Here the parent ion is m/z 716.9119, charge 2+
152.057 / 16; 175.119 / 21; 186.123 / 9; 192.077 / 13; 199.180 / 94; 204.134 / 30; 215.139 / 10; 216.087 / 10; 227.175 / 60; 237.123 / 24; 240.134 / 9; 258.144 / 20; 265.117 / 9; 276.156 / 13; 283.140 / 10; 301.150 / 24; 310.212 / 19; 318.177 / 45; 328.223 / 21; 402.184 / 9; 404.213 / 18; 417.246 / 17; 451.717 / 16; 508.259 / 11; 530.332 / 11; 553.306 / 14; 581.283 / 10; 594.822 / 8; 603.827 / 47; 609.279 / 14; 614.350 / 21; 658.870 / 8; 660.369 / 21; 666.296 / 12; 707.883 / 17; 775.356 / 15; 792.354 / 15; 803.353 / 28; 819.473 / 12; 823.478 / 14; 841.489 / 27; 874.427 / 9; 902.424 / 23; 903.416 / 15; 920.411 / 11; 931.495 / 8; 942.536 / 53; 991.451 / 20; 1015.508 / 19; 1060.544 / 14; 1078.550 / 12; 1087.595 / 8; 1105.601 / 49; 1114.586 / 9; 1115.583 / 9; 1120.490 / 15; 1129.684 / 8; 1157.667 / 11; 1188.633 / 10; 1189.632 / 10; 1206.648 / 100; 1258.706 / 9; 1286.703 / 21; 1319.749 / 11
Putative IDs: {"LLTYTARPIGAEK": "99%"}
Mods: none | Formula: C65H109N17O19 | Error: +0.5 ppm | Explained intensity: 56% | Bond coverage: 9 of 12 | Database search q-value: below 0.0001 | Precursor neutral mass: 1431.809 Da
Fragment assignments:
  1206.648 y11
  199.180 a2
  227.175 b2
  942.536 y9
  1105.601 y10
  603.827 y11++
  841.489 y8
  237.123 internal-TY-CO
  1286.703 b12
  660.369 y12++
  614.350 y6
  328.223 b3
  258.144 y2-H2O
  310.212 b3-H2O
  404.213 y4
  553.306 y10++
  823.478 y8-H2O
  276.156 y2
  819.473 b7
  1157.667 b11
  1189.632 y11-H2O M+1
  1188.633 y11-H2O
  215.139 internal-LT
  265.117 internal-TY
  594.822 y11-H2O++
  1087.595 y10-H2O
Probably mixed in: LAQEAQMEVEER [z=2] - y1 175.119, y6 792.354, y7 920.411, y8 991.451, y9 1120.490

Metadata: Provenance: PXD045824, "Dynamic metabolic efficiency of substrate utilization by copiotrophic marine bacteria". Species listed for the study: Alteromonas macleodii and Ruegeria pomeroyi DSS-3. Conditions of this sample: strain: DSS-3; material: cells; medium: glucose + acetate. The proteins had been digested by trypsin. The peptides were measured on Orbitrap Fusion.